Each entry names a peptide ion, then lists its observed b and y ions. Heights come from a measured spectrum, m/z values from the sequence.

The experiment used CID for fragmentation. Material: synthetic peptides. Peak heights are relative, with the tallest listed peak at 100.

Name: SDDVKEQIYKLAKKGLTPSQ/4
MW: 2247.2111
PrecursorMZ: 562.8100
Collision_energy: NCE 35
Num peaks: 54
203.066 5 b2
234.108 2 y2
286.840 1 y8^3+
318.093 5 b3
331.161 6 y3
337.653 1 b6^2+
348.213 1 y10^3+
365.708 1 y7^2+
401.682 1 b7^2+
402.872 1 b10^3+
417.162 2 b4
429.756 1 y8^2+
432.209 2 y4
445.266 1 y12^3+
458.225 1 b8^2+
464.245 1 b12^3+
506.944 1 b13^3+
521.816 8 y10^2+
545.257 5 b5
545.293 5 y5
549.642 18 b14^3+
568.649 1 b15^3+
568.661 1 y15^3+
585.864 1 y11^2+
602.314 1 y6
603.804 2 b10^2+
606.344 13 b16^3+
611.359 8 y16^3+
640.026 16 b17^3+
644.382 15 y17^3+
660.346 4 b11^2+
667.396 3 y12^2+
672.377 28 b18^3+
674.299 4 b6
695.864 100 b12^2+
721.067 7 y19^3+
723.938 2 y13^2+
730.409 1 y7
759.912 3 b13^2+
787.967 1 y14^2+
802.358 3 b7
852.470 1 b15^2+
852.488 1 y15^2+
858.504 3 y8
909.012 1 b16^2+
915.442 2 b8
916.536 2 y16^2+
929.541 1 y9
959.536 2 b17^2+
1023.583 1 y18^2+
1078.505 1 b9
1170.720 1 y11
1206.600 1 b10
1390.721 1 b12

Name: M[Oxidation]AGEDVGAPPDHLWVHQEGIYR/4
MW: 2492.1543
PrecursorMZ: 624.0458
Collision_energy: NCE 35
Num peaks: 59
175.119 1 y1
219.080 9 b2
226.137 2 y3^2+
276.101 7 b3
301.487 1 y7^3+
319.169 2 y5^2+
334.510 1 y8^3+
338.182 5 y2
383.198 5 y6^2+
396.537 2 y9^3+
405.144 6 b4
434.231 2 y10^3+
451.266 2 y3
451.728 8 y7^2+
479.918 7 y11^3+
501.262 19 y8^2+
508.288 6 y4
518.260 15 y12^3+
520.171 11 b5
550.611 5 y13^3+
594.301 11 y9^2+
597.248 9 b12^2+
606.641 58 y15^3+
637.330 9 y5
650.844 3 y10^2+
658.671 26 y17^3+
662.632 3 b18^3+
676.261 11 b7
681.639 2 b19^3+
697.013 39 y18^3+
719.334 12 b20^3+
719.373 12 y11^2+
747.298 28 b8
759.035 84 y20^3+
765.389 23 y6
773.688 2 b21^3+
776.886 5 y12^2+
782.714 25 y21^3+
825.413 41 y13^2+
844.351 2 b9
864.894 4 b16^2+
873.939 100 y14^2+
902.448 3 y7
909.458 5 y15^2+
928.923 1 b17^2+
937.968 38 y16^2+
987.503 3 y17^2+
993.444 3 b18^2+
1001.516 2 y8
1045.016 2 y18^2+
1056.430 1 b11
1078.497 1 b20^2+
1109.537 1 y19^2+
1160.029 1 b21^2+
1187.596 1 y9
1193.489 1 b12
1300.680 1 y10
1437.739 1 y11
1552.766 1 y12

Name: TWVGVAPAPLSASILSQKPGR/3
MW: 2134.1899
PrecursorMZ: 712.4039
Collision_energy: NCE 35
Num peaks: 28
229.148 1 y4^2+
288.134 16 b2
293.177 1 y5^2+
329.193 1 y3
387.203 6 b3
393.235 1 y7^2+
444.224 2 b4
457.288 1 y4
528.812 1 y10^2+
543.293 6 b5
572.328 1 y11^2+
585.347 1 y5
614.330 10 b6
672.379 1 y6
677.396 1 y13^2+
761.441 62 y15^2+
782.420 1 b8
785.463 1 y7
796.960 58 y16^2+
846.494 11 y17^2+
875.005 86 y18^2+
898.547 1 y8
924.539 100 y19^2+
985.579 1 y9
1143.648 1 y11
1256.732 1 y12
1353.785 1 y13
1463.826 1 b15

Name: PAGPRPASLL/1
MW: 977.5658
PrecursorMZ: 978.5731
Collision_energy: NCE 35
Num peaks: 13
323.171 3 b4
332.218 3 y3
403.255 1 y4
479.272 100 b5
500.308 33 y5
576.325 5 b6
647.362 14 b7
656.409 5 y6
734.394 19 b8
753.462 55 y7
810.483 52 y8
847.478 97 b9
881.520 23 y9

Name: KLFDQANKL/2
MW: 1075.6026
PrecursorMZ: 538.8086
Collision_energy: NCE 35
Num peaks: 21
223.142 1 y4^2+
242.186 13 b2
260.197 11 y2
287.171 1 y5^2+
352.192 1 b6^2+
374.240 8 y3
389.255 19 b3
409.214 2 b7^2+
418.219 1 y7^2+
445.277 8 y4
473.261 10 b8^2+
474.761 2 y8^2+
504.282 100 b4
573.336 62 y5
632.340 12 b5
688.362 20 y6
703.377 27 b6
817.420 48 b7
835.431 59 y7
945.515 15 b8
948.515 50 y8